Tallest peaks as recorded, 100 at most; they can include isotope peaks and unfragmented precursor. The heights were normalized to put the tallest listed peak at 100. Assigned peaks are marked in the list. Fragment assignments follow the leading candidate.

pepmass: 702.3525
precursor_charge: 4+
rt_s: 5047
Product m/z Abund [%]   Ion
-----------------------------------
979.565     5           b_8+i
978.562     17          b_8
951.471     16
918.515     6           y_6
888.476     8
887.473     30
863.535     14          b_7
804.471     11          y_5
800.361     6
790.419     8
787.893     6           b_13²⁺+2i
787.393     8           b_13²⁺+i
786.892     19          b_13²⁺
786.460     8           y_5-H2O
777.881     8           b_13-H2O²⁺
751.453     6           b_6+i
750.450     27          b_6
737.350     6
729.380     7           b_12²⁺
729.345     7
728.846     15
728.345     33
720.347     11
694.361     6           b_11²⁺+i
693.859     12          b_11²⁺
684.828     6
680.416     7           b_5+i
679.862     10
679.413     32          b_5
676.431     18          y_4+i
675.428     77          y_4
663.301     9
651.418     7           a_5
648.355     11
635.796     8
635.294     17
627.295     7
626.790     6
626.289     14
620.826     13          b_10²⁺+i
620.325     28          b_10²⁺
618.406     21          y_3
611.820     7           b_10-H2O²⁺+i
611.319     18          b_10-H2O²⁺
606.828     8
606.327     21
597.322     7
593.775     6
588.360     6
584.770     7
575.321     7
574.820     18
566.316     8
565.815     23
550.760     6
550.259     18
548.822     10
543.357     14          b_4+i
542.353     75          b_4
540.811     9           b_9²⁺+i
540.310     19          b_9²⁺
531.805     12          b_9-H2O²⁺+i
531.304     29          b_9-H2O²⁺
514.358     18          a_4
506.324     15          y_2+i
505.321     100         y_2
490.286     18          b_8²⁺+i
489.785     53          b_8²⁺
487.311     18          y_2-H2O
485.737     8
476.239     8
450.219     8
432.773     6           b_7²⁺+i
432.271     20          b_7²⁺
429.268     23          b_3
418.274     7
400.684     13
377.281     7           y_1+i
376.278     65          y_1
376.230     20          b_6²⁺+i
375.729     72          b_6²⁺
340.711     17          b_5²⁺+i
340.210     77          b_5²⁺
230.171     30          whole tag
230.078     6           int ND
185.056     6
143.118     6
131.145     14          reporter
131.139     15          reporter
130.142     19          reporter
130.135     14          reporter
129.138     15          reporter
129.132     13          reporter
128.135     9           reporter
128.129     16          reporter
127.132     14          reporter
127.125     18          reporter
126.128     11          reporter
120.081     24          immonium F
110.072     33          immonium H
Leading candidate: (tmt)-AAGIHAIDTC(cam)FADSNDNEGLEK(tmt)
ID confidence: high
PTMs: a TMT 6/10/11-plex tag on the N-terminus, carbamidomethylation on C10 and a TMT 6/10/11-plex tag on K22
Elemental formula: C113[13C]8H190N30[15N]2O42S
Calculated mass: 2805.3645 Da
Error: +5.8 ppm
Cleavages seen: 17 of 21
Source protein: Citryl-CoA lyase (Dhaf_4207, B8FTX2)
Location: 185-206
Precursor neutral mass: 2805.381 Da

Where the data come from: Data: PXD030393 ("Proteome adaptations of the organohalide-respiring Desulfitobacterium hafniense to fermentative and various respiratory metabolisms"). Sample organism: Desulfitobacterium hafniense DCB-2. Recorded for this sample: strain: DCB-2; material: cells; extract: OFF-Gel peptide fraction; fraction: 01. Digestion protease: trypsin. Precursors were fragmented using HCD; instrument: Orbitrap Fusion Lumos.